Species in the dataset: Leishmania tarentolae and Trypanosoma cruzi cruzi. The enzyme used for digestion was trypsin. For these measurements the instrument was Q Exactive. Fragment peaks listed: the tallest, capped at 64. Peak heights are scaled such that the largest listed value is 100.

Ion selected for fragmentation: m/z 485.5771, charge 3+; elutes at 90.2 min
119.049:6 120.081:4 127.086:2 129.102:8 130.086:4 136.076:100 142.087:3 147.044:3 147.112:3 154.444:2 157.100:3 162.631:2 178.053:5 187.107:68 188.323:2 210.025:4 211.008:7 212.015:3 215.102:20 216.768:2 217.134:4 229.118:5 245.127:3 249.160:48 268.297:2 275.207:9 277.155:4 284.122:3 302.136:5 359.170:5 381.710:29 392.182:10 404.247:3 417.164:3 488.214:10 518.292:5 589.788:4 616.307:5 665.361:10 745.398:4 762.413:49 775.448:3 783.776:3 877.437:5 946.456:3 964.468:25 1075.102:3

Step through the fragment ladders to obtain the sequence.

Converting the precursor at m/z 485.5771 (3+) to neutral mass gives 1453.709 Da.

The y ions, taken from the C-terminus, build up from water plus a proton (19.018):
y1 147.112: +128.094 = K
y2 275.207: +128.095 = K
y3 404.247: +129.040 = E
y4 518.292: +114.045 = N
y5 665.361: +147.069 = F
y6 762.413: +97.052 = P
y7 877.437: +115.024 = D
y8 964.468: +87.031 = S
Spacing between the final y ion and MH+: 490.25 = a gap, left open

b ladder (N-terminus first), start = proton (1.007):
b2 277.155: +276.148 = a gap that may be L/I + Y (this step gives no order)
b3 392.182: +115.027 = D

b 392.182 plus y 964.468 differs from the neutral mass plus two protons by 99.07 = V

These steps get as far as [276.148 Da]DVSDPFNEKK, leaving the gaps open.

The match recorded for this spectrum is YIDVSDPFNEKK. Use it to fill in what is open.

276.148: YI, 276.147 by calculation
Peptide mass: 1453.709 Da (calculated).

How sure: 99%
Interpreted peaks: 147.112 y1 +K, 275.207 y2 +K, 404.247 y3 +E, 518.292 y4 +N, 665.361 y5 +F, 762.413 y6 +P, 381.710 y6^2+, 877.437 y7 +D, 964.468 y8 +S, 589.788 y10^2+ +DV, 277.155 b2 +YI, 392.182 b3 +D, 129.102 y1-H2O, 130.086 y1-NH3, 946.456 y8-H2O, 249.160 a2, 187.107 VS internal, 215.102 DV internal, 217.134 PF-CO internal, 229.118 ID internal, 245.127 PF internal, 284.122 DVS-H2O internal, 302.136 DVS internal, 359.170 PFN internal, 488.214 PFNE internal, 616.307 PFNEK internal, 120.081 immonium F, 136.076 immonium Y